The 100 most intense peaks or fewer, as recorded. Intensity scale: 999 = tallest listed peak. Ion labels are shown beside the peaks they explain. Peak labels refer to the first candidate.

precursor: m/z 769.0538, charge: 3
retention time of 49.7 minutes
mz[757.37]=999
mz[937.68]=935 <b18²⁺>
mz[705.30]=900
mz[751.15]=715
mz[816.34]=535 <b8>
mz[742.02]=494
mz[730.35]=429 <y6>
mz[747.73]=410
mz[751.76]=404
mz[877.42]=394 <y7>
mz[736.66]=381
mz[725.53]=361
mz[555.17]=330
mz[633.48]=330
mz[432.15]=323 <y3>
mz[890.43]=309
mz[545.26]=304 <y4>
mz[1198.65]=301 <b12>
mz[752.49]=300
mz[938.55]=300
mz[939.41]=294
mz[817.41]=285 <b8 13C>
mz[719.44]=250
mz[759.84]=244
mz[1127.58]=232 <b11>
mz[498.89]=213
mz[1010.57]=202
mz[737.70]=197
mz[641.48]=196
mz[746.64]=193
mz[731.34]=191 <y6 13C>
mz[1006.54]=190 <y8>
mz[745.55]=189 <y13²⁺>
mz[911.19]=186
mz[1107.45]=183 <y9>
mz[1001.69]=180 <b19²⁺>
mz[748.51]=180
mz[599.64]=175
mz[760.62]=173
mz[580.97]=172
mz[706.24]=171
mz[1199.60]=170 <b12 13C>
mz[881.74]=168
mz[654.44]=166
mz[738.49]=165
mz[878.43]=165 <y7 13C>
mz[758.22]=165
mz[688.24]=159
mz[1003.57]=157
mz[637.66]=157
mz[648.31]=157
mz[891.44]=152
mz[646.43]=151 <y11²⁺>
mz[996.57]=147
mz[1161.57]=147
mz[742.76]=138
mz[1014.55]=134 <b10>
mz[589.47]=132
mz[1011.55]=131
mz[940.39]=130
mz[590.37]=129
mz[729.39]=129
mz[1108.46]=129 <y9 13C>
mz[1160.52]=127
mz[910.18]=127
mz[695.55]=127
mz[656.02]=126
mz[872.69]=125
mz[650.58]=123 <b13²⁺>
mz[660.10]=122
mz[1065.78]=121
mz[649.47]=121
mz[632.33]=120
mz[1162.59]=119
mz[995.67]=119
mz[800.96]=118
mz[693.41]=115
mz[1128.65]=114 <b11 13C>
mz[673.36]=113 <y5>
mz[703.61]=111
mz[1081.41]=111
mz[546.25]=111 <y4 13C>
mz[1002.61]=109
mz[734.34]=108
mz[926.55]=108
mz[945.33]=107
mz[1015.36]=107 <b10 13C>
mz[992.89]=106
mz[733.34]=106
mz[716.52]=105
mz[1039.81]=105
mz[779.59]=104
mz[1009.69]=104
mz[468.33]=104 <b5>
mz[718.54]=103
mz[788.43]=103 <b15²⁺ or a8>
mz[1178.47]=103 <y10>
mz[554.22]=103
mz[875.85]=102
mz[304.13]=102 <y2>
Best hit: IPSAVGYQPTLATEM[Oxidation]GQLQER (prob. 0.99)
Formula: C99H161N27O34S
Calculated monoisotopic mass: 2304.1420 Da
Mass error: -1.1 ppm
Explained intensity: 30%
Cleavages seen: 12 of 20

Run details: Proteins were subjected to digestion with trypsin. The mass spectrometer used was LTQ Orbitrap Velos, with CID as the fragmentation method. Low-resolution MS/MS; allow 0.5 m/z on fragment masses.